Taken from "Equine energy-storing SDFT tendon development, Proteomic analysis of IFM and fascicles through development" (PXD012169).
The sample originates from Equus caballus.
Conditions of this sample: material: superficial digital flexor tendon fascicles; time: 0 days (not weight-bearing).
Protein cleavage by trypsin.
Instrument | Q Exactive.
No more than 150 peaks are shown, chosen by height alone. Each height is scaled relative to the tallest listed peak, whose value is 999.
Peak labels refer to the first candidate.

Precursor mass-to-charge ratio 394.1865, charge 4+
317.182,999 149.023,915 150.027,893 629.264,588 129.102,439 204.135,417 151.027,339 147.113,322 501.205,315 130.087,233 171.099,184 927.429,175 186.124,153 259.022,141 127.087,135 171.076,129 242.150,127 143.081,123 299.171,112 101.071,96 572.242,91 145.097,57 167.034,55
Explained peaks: 147.11: y1 +K | 204.14: y2 +G | 317.18: y3 +P(ox) | 501.21: b5 | 572.24: b6 +A | 629.26: b7 +G | 927.43: b10 +P(ox)KG | 129.10: y1-H2O | 130.09: y1-NH3 | 186.12: y2-H2O | 299.17: y3-H2O | 143.08: internal GP(ox)-CO | 171.08: internal GP(ox) | 242.15: internal P(ox)K
Peptide: GDRGDAGP(ox)KGADGSP(ox)GK
Assignment confidence: 0.35
Runners-up: n/a
Measured neutral mass: 1572.717 Da